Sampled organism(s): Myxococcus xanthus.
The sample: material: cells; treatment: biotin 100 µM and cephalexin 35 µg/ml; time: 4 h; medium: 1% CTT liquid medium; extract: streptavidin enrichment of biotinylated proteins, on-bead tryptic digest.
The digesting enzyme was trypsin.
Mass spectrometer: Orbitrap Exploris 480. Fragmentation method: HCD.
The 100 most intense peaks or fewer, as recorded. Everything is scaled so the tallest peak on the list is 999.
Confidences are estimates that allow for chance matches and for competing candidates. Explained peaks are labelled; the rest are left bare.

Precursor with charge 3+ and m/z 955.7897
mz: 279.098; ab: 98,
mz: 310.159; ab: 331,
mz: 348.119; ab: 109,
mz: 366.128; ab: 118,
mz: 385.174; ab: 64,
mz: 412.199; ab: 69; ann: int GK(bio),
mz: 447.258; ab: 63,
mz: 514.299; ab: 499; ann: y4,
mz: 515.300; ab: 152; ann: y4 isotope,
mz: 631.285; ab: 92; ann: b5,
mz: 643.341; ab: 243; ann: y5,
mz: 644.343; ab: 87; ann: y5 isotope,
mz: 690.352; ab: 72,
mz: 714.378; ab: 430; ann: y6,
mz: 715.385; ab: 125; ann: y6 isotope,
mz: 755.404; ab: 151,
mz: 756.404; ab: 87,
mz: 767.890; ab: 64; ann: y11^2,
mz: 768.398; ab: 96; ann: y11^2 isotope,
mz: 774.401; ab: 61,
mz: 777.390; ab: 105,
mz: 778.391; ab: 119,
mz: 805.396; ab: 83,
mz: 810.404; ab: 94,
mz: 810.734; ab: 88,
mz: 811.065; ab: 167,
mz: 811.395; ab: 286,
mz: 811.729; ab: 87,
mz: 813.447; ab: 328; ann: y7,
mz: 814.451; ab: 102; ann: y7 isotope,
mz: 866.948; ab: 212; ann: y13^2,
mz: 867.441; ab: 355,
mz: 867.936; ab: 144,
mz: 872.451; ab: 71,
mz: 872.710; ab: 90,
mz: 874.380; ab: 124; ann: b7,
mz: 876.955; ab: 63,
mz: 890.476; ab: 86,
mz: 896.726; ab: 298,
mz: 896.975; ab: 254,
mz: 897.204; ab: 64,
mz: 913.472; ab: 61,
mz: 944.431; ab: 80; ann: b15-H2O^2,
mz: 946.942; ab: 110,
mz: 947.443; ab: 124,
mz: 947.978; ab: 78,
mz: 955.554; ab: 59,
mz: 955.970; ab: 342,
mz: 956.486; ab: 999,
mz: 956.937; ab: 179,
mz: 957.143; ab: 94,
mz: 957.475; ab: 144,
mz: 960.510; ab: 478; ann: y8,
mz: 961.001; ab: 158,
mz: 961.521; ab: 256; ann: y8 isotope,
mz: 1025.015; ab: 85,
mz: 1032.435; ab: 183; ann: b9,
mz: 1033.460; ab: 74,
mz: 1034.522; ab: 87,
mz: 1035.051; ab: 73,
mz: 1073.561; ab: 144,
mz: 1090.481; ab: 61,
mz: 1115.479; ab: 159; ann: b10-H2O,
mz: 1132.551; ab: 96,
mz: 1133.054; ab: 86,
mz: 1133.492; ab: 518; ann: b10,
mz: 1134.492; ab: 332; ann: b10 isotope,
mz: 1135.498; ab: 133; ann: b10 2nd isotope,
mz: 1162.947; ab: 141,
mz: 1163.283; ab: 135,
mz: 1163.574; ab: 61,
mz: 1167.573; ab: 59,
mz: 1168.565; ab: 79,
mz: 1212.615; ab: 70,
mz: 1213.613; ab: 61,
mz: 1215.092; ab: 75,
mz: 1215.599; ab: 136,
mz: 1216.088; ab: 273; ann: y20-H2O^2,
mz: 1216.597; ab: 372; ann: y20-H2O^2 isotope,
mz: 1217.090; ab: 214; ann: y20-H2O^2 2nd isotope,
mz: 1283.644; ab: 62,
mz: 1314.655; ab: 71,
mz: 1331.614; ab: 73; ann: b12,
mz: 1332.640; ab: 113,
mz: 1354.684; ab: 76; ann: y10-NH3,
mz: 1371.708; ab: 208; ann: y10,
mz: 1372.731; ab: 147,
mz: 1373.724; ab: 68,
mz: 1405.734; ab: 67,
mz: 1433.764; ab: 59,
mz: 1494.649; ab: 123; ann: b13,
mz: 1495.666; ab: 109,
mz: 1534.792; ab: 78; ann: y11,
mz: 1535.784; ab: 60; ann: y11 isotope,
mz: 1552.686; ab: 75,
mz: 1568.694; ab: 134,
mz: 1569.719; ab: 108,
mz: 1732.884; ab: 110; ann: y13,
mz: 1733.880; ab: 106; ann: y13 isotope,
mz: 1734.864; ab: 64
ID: RMEVDQDSATPTYGK(bio)FVAEPLER [90%]
Elemental formula: C124H193N33O41S2
Calculated monoisotopic mass: 2864.3473 Da
Precursor mass error: -0.0 ppm
Backbone bonds with an ion: 11 of 22
Protein match: DNA-directed RNA polymerase subunit alpha (rpoA, Q1D748)
Residues: 18-40
Taxon: Myxococcus xanthus
Precursor neutral mass: 2864.347 Da
Order taken from the database: R1-D5, Q6-D7, S8-A9, P11-T12, G14-K15, P20-R23